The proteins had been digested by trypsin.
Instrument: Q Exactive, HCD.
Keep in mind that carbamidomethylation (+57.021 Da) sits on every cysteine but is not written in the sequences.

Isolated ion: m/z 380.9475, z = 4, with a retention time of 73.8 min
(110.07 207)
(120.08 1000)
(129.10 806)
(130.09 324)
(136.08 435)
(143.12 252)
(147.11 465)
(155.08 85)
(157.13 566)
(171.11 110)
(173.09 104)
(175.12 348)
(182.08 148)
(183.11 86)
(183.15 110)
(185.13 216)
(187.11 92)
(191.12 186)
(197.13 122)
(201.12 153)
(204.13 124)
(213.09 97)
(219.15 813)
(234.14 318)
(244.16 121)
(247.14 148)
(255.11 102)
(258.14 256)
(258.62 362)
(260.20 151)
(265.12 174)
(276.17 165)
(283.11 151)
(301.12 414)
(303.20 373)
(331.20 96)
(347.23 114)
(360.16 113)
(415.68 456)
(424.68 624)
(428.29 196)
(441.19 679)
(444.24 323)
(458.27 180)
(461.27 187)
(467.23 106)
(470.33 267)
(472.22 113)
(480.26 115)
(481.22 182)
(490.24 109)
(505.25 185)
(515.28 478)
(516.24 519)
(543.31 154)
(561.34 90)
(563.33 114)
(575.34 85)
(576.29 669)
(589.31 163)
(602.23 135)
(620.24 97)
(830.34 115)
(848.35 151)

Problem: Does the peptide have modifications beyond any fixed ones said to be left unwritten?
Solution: No.

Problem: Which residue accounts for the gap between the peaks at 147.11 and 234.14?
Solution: The spacing of 87.03 matches serine (S), whose residue mass is 87.03.

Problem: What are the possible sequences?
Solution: EHESHVEIVNLSK, probability 99%

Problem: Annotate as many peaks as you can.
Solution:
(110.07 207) imm. H
(120.08 1000) unknown
(129.10 806) y1-H2O
(130.09 324) y1-NH3
(136.08 435) unknown
(143.12 252) unknown
(147.11 465) y1
(155.08 85) unknown
(157.13 566) unknown
(171.11 110) unknown
(173.09 104) unknown
(175.12 348) unknown
(182.08 148) unknown
(183.11 86) unknown
(183.15 110) unknown
(185.13 216) unknown
(187.11 92) unknown
(191.12 186) unknown
(197.13 122) unknown
(201.12 153) unknown
(204.13 124) unknown
(213.09 97) unknown
(219.15 813) unknown
(234.14 318) y2
(244.16 121) unknown
(247.14 148) unknown
(255.11 102) unknown
(258.14 256) unknown
(258.62 362) unknown
(260.20 151) unknown
(265.12 174) unknown
(276.17 165) unknown
(283.11 151) unknown
(301.12 414) unknown
(303.20 373) unknown
(331.20 96) unknown
(347.23 114) y3
(360.16 113) b6^2
(415.68 456) b7-H2O^2
(424.68 624) b7^2
(428.29 196) unknown
(441.19 679) unknown
(444.24 323) y4-NH3
(458.27 180) unknown
(461.27 187) y4
(467.23 106) unknown
(470.33 267) unknown
(472.22 113) b8-H2O^2
(480.26 115) unknown
(481.22 182) b8^2
(490.24 109) unknown
(505.25 185) unknown
(515.28 478) unknown
(516.24 519) unknown
(543.31 154) y5-NH3
(561.34 90) unknown
(563.33 114) unknown
(575.34 85) unknown
(576.29 669) unknown
(589.31 163) unknown
(602.23 135) b5-H2O
(620.24 97) b5
(830.34 115) b7-H2O
(848.35 151) b7

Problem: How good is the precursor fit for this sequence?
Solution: The calculated value is m/z 380.9480, and the resulting error is -1.4 ppm.

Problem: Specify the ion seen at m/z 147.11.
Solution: m/z 147.11 represents y1, namely the last residue (K), charge 1+.

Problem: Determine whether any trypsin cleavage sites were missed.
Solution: No.

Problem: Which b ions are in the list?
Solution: b5, b6, b7 and b8.